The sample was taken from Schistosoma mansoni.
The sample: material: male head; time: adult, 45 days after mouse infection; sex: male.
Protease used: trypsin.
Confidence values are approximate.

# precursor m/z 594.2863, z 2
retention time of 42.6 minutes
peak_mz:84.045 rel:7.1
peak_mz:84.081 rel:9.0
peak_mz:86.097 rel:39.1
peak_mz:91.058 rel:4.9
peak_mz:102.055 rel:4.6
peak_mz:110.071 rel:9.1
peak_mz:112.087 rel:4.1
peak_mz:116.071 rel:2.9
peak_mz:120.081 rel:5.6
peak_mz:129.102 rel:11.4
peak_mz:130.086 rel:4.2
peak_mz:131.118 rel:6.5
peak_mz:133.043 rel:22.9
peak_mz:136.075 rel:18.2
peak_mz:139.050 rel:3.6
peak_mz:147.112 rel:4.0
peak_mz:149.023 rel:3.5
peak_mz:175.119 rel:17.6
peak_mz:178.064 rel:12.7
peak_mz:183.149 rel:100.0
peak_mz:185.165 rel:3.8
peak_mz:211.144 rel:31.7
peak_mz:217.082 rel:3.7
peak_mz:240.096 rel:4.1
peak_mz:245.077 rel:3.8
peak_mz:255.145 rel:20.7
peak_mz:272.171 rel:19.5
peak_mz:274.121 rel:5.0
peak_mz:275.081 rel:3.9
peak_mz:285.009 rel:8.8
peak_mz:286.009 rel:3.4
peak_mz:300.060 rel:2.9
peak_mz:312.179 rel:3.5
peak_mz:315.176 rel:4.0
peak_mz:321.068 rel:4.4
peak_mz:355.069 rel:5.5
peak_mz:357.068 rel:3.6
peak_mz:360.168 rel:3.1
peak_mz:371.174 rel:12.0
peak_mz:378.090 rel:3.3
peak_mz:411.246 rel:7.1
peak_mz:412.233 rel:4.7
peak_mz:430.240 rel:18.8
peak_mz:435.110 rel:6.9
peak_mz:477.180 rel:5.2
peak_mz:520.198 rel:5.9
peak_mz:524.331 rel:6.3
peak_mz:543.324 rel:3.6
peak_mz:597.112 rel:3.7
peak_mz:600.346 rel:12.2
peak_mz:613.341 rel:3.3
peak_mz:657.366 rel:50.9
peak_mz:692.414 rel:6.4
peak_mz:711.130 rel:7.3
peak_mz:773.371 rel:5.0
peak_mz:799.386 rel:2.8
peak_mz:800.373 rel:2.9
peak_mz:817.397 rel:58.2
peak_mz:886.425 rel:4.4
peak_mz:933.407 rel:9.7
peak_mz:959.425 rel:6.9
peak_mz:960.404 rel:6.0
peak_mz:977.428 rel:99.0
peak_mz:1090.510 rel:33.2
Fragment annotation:
175.119  y1
272.171  y2
430.240  y4
543.324  y5
600.346  y6
657.366  y7
817.397  y8
977.428  y9
1090.510  y10
211.144  b2
371.174  b3
255.145  y2-NH3
412.233  y4-H2O
799.386  y8-H2O
800.373  y8-NH3
959.425  y9-H2O
960.404  y9-NH3
183.149  a2
274.121  int LC[Carbamidomethyl]
275.081  int C[Carbamidomethyl]GG
321.068  int C[Carbamidomethyl]C[Carbamidomethyl]
378.090  int C[Carbamidomethyl]C[Carbamidomethyl]G
435.110  int C[Carbamidomethyl]C[Carbamidomethyl]GG
86.097  Imm-L/I
112.087  Imm-R-NH3
133.043  Imm-C(cam)
Candidate peptides:
1) PLC[Carbamidomethyl]C[Carbamidomethyl]GGIGTPR	99%
Mods: carbamidomethylation on C3 and carbamidomethylation on C4 | Theoretical neutral mass: 1186.5587 Da | Bonds covered: 9 of 10 | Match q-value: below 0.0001 | Neutral mass: 1186.558 Da | Order not fixed by the main ion series: G8-T9